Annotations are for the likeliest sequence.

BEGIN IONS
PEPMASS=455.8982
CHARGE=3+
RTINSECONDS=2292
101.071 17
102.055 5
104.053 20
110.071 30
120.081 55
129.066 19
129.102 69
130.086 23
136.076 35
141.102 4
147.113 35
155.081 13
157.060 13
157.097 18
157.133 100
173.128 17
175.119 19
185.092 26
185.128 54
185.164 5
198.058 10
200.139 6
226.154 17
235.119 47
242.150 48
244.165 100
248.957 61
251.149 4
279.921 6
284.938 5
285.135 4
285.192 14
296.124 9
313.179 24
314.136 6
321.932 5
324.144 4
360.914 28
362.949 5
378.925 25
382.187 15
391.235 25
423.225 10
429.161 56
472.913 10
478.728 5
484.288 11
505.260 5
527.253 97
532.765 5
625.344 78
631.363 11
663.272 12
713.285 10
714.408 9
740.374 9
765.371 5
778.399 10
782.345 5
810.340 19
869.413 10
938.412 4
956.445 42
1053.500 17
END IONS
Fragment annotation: 101.071 internal AG-CO | 102.055 imm. E | 110.071 imm. H | 120.081 imm. F | 129.066 internal AG | 129.102 y1-H2O | 130.086 y1-NH3 | 147.113 y1 | 157.097 internal PS-CO | 157.133 a2 | 185.092 internal PS | 185.128 b2 | 226.154 y2-H2O | 235.119 internal PH | 242.150 b3 | 244.165 y2 | 285.135 internal HF | 296.124 internal PSE-H2O | 313.179 y5²⁺ | 314.136 internal PSE | 382.187 internal PHF | 391.235 y3 | 429.161 internal PSED | 478.728 y8²⁺ | 527.253 y9²⁺ | 625.344 y5 | 663.272 internal PSEDPH | 740.374 y6 | 869.413 y7 | 956.445 y8 | 1053.500 y9
Interpretation: LAGAPSEDPHFPK [0.99]
Chemical formula: C62H92N16O19
Precursor error: +0.2 ppm
Share of listed intensity explained: 72%
Bonds covered: 10 of 12
Protein's organism: Felis catus
Residues whose order the peaks leave open: L1-A2, P9-H10

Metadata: Taxon: Felis catus. The sample: strain: domestic short hair; material: kidney; health: AA amyloidosis with renal failure; setting: animal shelter. The proteins had been digested by trypsin. Spectra from Q Exactive, fragmentation method HCD.